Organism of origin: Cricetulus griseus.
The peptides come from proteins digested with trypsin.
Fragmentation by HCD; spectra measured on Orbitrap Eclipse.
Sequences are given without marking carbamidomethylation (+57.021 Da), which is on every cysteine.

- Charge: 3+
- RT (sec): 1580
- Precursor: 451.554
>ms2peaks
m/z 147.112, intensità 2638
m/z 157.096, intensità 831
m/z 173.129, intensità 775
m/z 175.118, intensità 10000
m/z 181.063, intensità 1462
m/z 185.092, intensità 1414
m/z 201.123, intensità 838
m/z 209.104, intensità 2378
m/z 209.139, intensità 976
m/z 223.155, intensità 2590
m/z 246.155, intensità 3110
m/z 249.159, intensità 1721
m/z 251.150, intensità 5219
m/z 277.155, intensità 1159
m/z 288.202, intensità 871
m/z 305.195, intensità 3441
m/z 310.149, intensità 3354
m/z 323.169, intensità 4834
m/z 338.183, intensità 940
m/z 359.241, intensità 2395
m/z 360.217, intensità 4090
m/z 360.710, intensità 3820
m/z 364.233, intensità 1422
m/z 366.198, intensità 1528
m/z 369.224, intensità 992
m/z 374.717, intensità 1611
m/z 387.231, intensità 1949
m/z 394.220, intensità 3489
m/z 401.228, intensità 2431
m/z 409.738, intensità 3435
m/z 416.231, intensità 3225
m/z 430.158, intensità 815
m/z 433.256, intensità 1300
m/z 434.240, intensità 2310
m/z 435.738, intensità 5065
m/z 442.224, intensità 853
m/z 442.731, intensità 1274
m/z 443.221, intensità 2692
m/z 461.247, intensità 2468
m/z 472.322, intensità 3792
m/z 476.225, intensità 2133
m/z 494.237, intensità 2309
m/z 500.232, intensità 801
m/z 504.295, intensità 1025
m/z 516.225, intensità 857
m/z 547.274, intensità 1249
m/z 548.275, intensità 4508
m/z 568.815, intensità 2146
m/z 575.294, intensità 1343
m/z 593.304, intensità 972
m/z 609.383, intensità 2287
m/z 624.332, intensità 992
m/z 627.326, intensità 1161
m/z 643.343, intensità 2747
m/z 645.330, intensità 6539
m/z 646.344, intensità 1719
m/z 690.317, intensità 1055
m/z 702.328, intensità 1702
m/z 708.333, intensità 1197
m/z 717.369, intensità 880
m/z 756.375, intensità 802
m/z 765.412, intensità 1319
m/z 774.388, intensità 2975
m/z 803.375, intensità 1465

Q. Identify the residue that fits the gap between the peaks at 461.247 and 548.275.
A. Peak-to-peak difference 87.028; matches serine (S), residue mass 87.032.

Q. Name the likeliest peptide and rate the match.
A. AHTPSVDPSSQAR (0.99)

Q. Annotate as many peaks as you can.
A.
mz,ion
175.118,y1
209.104,b2
246.155,y2
310.149,b3
323.169,y6(2+)
461.247,y4
476.225,b5-H2O
494.237,b5
548.275,y5
575.294,b6-H2O
593.304,b6
627.326,y6-H2O
645.330,y6
690.317,b7-H2O
708.333,b7

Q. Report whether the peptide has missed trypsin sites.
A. None present.

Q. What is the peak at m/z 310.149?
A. mz=310.149; ion=b3; description=the first 3 residues (AHT), charge 1+

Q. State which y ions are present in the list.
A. y1, y2, y4, y5 and y6.

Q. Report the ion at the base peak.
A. m/z 175.118 represents y1, namely the last residue (R), charge 1+.